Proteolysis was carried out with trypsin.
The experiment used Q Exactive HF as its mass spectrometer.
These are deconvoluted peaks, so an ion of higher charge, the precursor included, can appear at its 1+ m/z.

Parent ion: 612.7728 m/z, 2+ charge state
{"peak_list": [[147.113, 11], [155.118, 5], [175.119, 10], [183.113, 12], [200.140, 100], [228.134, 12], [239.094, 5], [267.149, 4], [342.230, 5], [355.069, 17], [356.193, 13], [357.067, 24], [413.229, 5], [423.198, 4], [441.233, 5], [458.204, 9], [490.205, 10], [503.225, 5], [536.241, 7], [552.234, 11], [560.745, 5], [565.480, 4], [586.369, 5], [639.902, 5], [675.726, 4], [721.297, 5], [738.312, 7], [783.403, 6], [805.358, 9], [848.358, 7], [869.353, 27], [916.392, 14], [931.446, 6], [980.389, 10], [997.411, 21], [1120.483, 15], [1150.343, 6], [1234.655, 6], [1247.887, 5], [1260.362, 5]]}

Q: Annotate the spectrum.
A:
147.113  y1 +K
552.234  y4 +EEM(+15.99)
738.312  y5 +W
869.353  y6 +M
997.411  y7 +Q
228.134  b2 +NL
356.193  b3 +Q
805.358  y6-CH4SO
980.389  y7-NH3
490.205  y7-H2O++
200.140  a2

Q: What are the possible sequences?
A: NLQMWEEM(+15.99)K
Confidence: 98%

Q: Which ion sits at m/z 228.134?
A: That's b2 at m/z 228.134, in other words the first 2 residues (NL), charge 1+.